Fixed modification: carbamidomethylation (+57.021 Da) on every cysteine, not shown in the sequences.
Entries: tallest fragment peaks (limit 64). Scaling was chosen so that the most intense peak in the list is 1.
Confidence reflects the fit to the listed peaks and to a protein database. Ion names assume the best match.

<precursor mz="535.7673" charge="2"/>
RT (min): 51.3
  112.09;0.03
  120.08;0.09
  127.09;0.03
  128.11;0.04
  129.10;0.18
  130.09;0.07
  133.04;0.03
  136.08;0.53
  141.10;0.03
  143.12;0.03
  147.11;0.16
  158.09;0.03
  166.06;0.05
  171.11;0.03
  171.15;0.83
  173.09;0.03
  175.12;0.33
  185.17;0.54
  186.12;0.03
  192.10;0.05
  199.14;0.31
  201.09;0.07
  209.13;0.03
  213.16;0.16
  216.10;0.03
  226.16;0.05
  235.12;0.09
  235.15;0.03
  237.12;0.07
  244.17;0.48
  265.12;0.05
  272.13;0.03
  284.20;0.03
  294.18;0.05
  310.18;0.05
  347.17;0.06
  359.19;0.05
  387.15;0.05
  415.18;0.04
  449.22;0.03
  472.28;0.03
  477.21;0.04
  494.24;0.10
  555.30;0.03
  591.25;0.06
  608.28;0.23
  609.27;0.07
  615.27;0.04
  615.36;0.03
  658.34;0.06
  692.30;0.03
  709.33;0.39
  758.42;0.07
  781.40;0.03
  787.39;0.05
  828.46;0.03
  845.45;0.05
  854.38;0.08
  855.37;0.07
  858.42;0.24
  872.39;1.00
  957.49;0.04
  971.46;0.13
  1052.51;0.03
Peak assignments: [(175.12, "y1 +R"), (347.17, "y3 +GD"), (494.24, "y4 +F"), (608.28, "y5 +N"), (709.33, "y6 +T"), (872.39, "y7 +Y"), (971.46, "y8 +V"), (199.14, "b2 +VV"), (158.09, "y1-NH3"), (477.21, "y4-NH3"), (591.25, "y5-NH3"), (692.30, "y6-NH3"), (854.38, "y7-H2O"), (171.15, "a2"), (216.10, "int. TN"), (237.12, "int. YT-CO"), (265.12, "int. YT"), (112.09, "immonium R-NH3"), (120.08, "immonium F"), (136.08, "immonium Y")]
Assignment: VVYTNFGDR
Conf.: near certain, 99%
PTMs: none
Formula: C48H71N13O15
Theoretical neutral mass: 1069.5193 Da
Mass error: +0.7 ppm
Bond coverage: 7 of 8
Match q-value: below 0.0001
Protein match: Cytosolic beta-glucosidase (A0A8R2R4L7)
Order not fixed by the main ion series: G7-D8
Further peaks fit a co-eluting peptide: IVAEADIDPK, 2+, precursor 535.79. Ions: y1 147.11, b2 213.16, y2 244.17, b3 284.20, y3 359.19, y6 658.34, y7 787.39, y8 858.42, y9 957.49

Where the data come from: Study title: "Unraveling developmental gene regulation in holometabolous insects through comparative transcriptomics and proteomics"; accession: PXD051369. Organism: Bombyx mori. Protein digestion was performed with trypsin. MS instrument: Orbitrap Exploris 480 | fragmentation: HCD.